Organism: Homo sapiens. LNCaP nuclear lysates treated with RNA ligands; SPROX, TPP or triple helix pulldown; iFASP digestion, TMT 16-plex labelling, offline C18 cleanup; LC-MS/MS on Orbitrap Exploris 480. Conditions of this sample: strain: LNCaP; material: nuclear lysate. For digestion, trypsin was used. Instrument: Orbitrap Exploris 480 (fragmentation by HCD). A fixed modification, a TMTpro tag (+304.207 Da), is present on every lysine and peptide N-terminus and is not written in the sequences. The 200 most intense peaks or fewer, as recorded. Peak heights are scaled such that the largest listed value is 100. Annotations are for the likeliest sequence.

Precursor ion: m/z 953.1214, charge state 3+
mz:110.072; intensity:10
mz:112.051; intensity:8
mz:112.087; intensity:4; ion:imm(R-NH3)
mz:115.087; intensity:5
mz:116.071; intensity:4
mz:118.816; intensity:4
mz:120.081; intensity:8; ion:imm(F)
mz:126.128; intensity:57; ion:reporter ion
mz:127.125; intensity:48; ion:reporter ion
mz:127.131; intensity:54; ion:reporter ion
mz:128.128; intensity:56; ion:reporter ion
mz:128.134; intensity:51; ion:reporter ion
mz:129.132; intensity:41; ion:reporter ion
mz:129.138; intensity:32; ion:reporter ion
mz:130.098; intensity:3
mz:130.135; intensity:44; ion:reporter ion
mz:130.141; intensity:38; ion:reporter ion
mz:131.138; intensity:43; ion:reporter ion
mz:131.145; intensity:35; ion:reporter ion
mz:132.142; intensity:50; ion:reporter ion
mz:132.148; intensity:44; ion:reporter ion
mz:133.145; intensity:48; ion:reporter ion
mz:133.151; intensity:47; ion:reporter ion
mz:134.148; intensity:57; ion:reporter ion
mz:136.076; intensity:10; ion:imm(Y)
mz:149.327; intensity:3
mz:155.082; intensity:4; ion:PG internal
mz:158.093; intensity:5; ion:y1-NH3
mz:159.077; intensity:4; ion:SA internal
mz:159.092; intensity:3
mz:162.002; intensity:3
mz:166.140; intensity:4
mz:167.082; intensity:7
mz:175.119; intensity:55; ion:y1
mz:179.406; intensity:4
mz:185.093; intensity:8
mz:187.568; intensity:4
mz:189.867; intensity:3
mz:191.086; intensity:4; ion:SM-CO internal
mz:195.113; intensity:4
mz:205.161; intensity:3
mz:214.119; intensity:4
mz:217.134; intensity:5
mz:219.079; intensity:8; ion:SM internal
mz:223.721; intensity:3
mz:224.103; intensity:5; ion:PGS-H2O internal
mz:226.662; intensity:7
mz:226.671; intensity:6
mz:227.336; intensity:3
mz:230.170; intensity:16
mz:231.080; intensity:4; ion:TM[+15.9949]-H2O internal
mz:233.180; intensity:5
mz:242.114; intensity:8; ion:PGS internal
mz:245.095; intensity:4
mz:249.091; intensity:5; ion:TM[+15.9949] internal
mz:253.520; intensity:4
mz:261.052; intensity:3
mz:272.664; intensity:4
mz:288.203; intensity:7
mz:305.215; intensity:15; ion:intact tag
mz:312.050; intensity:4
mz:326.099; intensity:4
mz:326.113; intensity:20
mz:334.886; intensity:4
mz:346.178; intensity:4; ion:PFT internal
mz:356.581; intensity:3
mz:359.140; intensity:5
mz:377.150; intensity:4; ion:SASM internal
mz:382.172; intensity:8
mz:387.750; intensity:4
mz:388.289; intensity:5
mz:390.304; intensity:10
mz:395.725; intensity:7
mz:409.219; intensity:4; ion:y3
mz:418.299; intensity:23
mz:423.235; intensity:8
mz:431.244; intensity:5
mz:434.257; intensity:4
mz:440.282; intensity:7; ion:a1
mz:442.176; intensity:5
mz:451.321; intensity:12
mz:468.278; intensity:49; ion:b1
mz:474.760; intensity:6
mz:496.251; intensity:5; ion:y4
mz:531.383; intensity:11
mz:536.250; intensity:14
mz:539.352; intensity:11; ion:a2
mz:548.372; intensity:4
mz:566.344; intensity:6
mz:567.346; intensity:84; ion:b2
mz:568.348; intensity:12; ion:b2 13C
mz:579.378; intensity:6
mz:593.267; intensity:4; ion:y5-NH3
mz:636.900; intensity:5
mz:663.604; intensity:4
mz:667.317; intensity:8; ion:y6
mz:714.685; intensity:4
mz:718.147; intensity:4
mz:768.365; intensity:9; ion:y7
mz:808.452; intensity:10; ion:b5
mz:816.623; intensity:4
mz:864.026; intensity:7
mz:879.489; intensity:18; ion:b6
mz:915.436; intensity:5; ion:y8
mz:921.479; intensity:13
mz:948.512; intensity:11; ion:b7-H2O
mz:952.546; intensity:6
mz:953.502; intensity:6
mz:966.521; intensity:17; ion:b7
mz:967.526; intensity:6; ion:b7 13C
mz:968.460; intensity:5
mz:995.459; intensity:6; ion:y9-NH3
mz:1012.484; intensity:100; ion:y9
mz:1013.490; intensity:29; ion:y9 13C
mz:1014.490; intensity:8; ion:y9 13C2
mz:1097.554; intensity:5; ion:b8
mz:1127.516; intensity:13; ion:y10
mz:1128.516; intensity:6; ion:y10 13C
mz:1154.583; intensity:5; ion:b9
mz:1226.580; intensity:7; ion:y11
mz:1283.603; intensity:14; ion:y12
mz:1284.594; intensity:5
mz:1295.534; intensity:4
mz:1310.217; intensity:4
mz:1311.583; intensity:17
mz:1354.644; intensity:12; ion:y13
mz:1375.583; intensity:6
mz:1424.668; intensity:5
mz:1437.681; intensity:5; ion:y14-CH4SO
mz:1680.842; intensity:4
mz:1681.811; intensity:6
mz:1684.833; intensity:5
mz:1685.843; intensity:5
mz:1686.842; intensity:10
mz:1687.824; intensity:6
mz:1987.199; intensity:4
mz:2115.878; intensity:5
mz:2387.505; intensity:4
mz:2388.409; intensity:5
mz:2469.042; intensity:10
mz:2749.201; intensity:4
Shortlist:
1. YVPGSASMGTTM[+15.9949]AGVDPFTGNSAYR [confident, 98%]
Formula: C117[13C]7H190N30[15N]2O41S2
Calculated monoisotopic mass: 2856.3383 Da
Intensity explained: 73%
Backbone bonds with an ion: 18 of 24
Protein's organism: Homo sapiens
Residues the ladder does not order: P3-S5, T10-M12, G20-N21, A23-Y24